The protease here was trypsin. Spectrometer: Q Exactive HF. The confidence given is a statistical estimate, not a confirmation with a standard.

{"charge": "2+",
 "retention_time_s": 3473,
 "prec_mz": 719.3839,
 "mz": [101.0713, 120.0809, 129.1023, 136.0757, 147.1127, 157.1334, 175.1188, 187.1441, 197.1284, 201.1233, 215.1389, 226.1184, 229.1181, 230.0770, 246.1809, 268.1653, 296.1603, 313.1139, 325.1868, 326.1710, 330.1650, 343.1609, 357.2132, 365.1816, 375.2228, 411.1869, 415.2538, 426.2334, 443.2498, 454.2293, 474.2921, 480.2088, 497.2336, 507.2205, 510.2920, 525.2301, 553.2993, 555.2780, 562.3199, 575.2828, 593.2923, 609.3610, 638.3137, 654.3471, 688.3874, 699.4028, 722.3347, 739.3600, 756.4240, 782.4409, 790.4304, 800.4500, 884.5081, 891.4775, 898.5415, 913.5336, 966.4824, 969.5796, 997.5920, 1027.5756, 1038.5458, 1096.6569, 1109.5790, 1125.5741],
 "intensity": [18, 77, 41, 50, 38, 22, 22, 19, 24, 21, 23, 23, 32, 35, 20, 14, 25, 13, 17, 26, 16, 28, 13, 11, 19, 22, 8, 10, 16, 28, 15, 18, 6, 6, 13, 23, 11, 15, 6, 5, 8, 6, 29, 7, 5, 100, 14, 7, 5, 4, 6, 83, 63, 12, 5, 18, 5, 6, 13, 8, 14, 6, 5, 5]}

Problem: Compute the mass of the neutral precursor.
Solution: It comes to 1436.753 Da, via (m/z − 1.00728) × 2.

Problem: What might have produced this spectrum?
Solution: [Gln->pyro-Glu]-QALDNITPQVEVK
Estimated probability: 0.99

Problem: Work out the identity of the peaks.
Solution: 101.0713 [imm. Q], 129.1023 [y1-H2O], 147.1127 [y1], 246.1809 [y2], 268.1653 [a3], 296.1603 [b3], 325.1868 [internal PQV], 343.1609 [internal LDN], 357.2132 [y3-H2O], 375.2228 [y3], 411.1869 [b4], 426.2334 [internal NITP], 454.2293 [internal PQVE], 474.2921 [y4], 497.2336 [a5], 507.2205 [b5-H2O], 525.2301 [b5], 553.2993 [internal PQVEV], 638.3137 [b6], 699.4028 [y6], 722.3347 [b7-NH3], 739.3600 [b7], 782.4409 [y7-H2O], 800.4500 [y7], 913.5336 [y8], 1027.5756 [y9], 1125.5741 [y10-NH3]

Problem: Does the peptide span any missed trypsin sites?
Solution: No missed cleavages.